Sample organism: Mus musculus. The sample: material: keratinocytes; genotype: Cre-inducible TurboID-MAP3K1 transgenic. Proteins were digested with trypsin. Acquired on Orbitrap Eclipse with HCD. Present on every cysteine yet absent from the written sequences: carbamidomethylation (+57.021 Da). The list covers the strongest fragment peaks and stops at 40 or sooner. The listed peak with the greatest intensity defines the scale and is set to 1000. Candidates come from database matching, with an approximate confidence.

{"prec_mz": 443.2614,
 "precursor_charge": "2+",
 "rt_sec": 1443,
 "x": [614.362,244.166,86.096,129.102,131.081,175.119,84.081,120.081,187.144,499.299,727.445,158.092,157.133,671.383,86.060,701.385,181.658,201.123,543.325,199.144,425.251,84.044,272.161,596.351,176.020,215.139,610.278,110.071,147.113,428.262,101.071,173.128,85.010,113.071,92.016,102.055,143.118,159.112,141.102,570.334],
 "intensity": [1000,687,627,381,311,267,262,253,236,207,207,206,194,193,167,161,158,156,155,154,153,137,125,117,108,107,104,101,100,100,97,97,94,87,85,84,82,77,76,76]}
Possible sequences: {"AISSVPVGR": "75%", "TITAKSHK": "15%", "something unlisted": "10%"}
Measured neutral mass: 884.508 Da
Identified fragments for the first candidate:
| m/z | ion |
|---|---|
| 86.096 | L/I immonium |
| 157.133 | a2 |
| 158.092 | y1-17 |
| 173.128 | internal-IS-28 |
| 175.119 | y1 |
| 201.123 | internal-IS |
| 244.166 | a3 |
| 272.161 | b3 |
| 428.262 | y4 |
| 596.351 | y6-18 |
| 614.362 | y6 |